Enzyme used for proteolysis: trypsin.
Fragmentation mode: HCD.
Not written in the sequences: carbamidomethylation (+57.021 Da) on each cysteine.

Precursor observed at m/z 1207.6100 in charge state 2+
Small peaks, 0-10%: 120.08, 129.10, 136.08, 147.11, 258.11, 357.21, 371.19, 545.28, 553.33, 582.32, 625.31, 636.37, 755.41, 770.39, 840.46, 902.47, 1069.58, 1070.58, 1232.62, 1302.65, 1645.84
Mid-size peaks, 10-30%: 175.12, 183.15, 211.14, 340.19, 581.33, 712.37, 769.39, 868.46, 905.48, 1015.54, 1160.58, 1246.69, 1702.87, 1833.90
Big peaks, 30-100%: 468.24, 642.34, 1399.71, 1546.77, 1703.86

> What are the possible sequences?
PLEQLMGVFPAASGNFLPPSWR (0.99)

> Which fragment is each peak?
imm. F	120.08
y1	175.12
a2	183.15
b2	211.14
EQ internal	258.11
b3	340.19
LEQ internal	371.19
b4	468.24
y4	545.28
a5	553.33
b5	581.33
y5-NH3	625.31
y5	642.34
b6	712.37
y6	755.41
b7	769.39
b8	868.46
y10	1160.58
y12	1302.65
y13	1399.71
y14	1546.77
y15	1645.84
y16	1702.87
y16 iso1	1703.86
y17	1833.90

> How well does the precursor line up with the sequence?
Theoretical m/z 1207.6199; mass error -8.2 ppm.

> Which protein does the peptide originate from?
5'-3' exoribonuclease 2 (XRN2, Q9H0D6), residues 594 to 615.

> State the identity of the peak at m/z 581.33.
The m/z 581.33 peak is b5, meaning the first 5 residues (PLEQL), charge 1+.

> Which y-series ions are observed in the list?
y1, y4, y5, y6, y10, y12, y13, y14, y15, y16 and y17.